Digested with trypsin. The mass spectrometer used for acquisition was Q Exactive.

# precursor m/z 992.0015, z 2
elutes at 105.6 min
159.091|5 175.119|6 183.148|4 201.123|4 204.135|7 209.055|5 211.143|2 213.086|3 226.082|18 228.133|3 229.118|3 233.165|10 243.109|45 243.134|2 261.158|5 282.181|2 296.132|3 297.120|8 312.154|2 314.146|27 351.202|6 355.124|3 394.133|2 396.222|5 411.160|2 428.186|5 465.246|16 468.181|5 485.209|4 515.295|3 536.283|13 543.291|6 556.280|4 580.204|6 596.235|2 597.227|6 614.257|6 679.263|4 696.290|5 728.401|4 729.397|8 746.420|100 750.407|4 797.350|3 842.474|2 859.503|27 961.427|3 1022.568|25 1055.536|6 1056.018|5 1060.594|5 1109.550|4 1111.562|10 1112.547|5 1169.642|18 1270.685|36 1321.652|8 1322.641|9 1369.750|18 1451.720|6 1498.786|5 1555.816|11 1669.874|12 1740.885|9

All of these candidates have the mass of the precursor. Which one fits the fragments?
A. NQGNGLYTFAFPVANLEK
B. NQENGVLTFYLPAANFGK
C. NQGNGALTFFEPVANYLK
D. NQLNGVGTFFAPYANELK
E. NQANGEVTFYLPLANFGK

E = NQANGEVTFYLPLANFGK.

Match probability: 0.99
Peak annotations:
| m/z | ion |
|---|---|
| 204.135 | y2 +GK |
| 351.202 | y3 +F |
| 465.246 | y4 +N |
| 536.283 | y5 +A |
| 746.420 | y7 +PL |
| 859.503 | y8 +L |
| 1022.568 | y9 +Y |
| 1169.642 | y10 +F |
| 1270.685 | y11 +T |
| 1369.750 | y12 +V |
| 1498.786 | y13 +E |
| 1555.816 | y14 +G |
| 1669.874 | y15 +N |
| 1740.885 | y16 +A |
| 243.109 | b2 +NQ |
| 314.146 | b3 +A |
| 428.186 | b4 +N |
| 485.209 | b5 +G |
| 614.257 | b6 +E |
| 729.397 | y7-NH3 |
| 842.474 | y8-NH3 |
| 226.082 | b2-NH3 |
| 296.132 | b3-H2O |
| 297.120 | b3-NH3 |
| 411.160 | b4-NH3 |
| 468.181 | b5-NH3 |
| 597.227 | b6-NH3 |
| 696.290 | b7-NH3 |
| 183.148 | LP-CO internal |
| 201.123 | VT internal |
| 211.143 | LP internal |
| 229.118 | EV internal |
| 282.181 | PLA internal |
| 396.222 | PLAN internal |
| 543.291 | PLANF internal |